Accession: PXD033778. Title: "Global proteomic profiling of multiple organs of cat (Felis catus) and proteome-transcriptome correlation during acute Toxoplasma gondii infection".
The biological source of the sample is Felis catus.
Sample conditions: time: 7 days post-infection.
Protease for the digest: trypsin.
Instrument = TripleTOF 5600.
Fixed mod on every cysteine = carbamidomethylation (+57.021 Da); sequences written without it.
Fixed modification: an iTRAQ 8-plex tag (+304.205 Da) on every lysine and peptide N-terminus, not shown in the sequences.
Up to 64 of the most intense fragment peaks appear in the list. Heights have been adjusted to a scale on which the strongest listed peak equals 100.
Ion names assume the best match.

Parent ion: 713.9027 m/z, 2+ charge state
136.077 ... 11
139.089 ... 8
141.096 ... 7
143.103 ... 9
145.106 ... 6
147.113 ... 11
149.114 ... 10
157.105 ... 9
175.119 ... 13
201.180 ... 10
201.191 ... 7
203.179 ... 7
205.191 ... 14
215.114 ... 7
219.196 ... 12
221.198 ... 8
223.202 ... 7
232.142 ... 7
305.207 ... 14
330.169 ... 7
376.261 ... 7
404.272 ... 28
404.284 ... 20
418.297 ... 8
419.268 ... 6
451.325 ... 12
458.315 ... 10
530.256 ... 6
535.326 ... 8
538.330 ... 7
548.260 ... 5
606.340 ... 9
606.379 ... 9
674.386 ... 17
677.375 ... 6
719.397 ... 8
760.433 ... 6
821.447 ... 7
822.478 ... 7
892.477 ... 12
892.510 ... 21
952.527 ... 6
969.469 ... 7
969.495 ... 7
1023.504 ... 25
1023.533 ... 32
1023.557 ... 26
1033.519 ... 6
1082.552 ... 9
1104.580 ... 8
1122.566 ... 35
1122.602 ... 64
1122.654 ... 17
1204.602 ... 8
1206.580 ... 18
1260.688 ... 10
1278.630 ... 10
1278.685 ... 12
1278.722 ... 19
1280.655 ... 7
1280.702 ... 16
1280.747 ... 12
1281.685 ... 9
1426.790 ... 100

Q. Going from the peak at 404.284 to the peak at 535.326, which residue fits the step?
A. Gap of 131.042 observed, consistent with residue mass 131.040 for methionine (M).

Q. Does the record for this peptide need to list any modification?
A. None to report.

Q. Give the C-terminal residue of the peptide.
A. Arginine [R].

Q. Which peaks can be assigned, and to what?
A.
175.119,y1+ +R
232.142,y2+ +G
458.315,y4+ +LL
674.386,y6+ +SE
821.447,y7+ +F
892.477,y8+ +A
1023.533,y9+ +M
404.284,b1+ +V
535.326,b2+ +M
969.495,b6+
215.114,y2-NH3+

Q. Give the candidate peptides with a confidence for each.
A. VMAFSELLGR (prob. 99%)